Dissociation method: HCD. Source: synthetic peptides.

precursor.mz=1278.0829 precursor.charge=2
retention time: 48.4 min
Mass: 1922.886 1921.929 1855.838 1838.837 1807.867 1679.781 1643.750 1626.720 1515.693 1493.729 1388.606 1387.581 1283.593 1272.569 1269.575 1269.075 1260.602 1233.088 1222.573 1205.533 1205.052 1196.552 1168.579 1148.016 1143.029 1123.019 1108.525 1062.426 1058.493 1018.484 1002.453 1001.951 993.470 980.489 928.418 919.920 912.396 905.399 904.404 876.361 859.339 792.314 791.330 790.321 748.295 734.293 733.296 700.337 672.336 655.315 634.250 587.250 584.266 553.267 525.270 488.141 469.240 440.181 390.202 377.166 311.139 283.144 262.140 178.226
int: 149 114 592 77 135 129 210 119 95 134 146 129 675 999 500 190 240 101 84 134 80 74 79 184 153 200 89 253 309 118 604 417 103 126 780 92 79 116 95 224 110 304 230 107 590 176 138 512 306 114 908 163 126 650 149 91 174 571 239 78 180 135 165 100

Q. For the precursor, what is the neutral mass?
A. Subtract 1.00728 from the m/z and multiply the result by 2: 2554.151 Da.

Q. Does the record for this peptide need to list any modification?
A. Yes, it carries carbamidomethylation on C17.

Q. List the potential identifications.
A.
1. YFELFPDQKDPLWQNPC[Carbamidomethyl]DDK [99%]

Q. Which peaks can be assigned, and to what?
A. 262.140 = y2, 283.144 = a2, 311.139 = b2, 377.166 = y3, 390.202 = internal-FEL, 440.181 = b3, 469.240 = internal-PDQK, 525.270 = a4, 553.267 = b4, 584.266 = internal-PDQKD, 634.250 = y5, 672.336 = a5, 700.337 = b5, 748.295 = y6, 876.361 = y7, 928.418 = y15(2+), 1001.951 = y16(2+), 1002.453 = y16(2+) M+1, 1058.493 = y17(2+), 1062.426 = y8, 1123.019 = y18(2+), 1168.579 = b9, 1196.552 = y19(2+), 1269.075 = precursor-H2O(2+), 1269.575 = precursor-NH3(2+), 1272.569 = y10, 1283.593 = b10, 1387.581 = y11, 1493.729 = b12, 1515.693 = y12, 1626.720 = y13-NH3, 1643.750 = y13, 1807.867 = b14, 1855.838 = y15, 1921.929 = b15

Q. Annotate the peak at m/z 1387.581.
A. The ion y11 accounts for m/z 1387.581: the last 11 residues (DPLWQNPCDDK), charge 1+.

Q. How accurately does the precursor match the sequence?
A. The deviation from the calculated m/z of 1278.0810 is +1.5 ppm.

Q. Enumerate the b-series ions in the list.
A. b2, b3, b4, b5, b9, b10, b12, b14 and b15.